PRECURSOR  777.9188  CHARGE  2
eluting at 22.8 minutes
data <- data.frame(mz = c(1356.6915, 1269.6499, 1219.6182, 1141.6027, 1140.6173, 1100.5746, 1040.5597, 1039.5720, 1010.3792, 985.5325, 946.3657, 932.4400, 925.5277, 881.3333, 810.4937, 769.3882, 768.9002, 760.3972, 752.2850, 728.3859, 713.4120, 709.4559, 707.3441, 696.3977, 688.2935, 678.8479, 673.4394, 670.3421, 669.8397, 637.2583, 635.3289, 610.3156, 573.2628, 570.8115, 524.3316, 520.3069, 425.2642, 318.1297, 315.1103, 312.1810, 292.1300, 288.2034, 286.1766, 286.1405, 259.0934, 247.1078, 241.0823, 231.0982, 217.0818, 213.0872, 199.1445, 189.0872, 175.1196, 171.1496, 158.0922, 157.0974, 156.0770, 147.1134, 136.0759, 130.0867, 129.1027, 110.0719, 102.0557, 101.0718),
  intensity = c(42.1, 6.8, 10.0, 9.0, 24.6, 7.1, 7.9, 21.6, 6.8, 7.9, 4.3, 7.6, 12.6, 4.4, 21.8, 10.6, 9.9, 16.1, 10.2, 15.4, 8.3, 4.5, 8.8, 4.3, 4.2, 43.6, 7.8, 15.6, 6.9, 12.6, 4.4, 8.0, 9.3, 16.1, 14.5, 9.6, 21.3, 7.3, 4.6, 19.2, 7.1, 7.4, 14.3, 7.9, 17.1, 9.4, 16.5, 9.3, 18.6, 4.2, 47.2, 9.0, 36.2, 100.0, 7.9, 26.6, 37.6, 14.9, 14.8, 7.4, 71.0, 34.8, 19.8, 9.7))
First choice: VVSETNDTK[Carbamidomethyl]VLRH 0.90
Calculated mass: 1553.8162 Da; Bonds covered: 12 of 12; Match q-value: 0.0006; Stretches of unproven order: none
Peak identities: 102.0557 -> imm E, 110.0719 -> imm H, 156.0770 -> y1, 171.1496 -> a2, 189.0872 -> int. SE-CO, 199.1445 -> b2, 213.0872 -> int. ET-H2O, 217.0818 -> int. SE, 231.0982 -> int. ET, 286.1766 -> b3, 312.1810 -> y2, 318.1297 -> int. SET, 425.2642 -> y3, 524.3316 -> y4, 570.8115 -> y9^2+, 635.3289 -> y10^2+, 669.8397 -> y11-H2O^2+, 670.3421 -> y11-NH3^2+, 678.8479 -> y11^2+, 709.4559 -> y5, 728.3859 -> y12^2+, 810.4937 -> y6, 925.5277 -> y7, 1039.5720 -> y8, 1140.6173 -> y9, 1269.6499 -> y10, 1356.6915 -> y11

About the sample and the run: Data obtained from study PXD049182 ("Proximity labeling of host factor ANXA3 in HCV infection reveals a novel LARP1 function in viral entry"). Recorded for this sample: organism: Homo sapiens; hepatitis C virus; strain: Huh7.5; material: cell lysate streptavidin pull-down; extract: biotinylated proteins, streptavidin enrichment, in-gel trypsin digest. The digesting enzyme was trypsin. The spectra come from Q Exactive, and fragmentation was by HCD.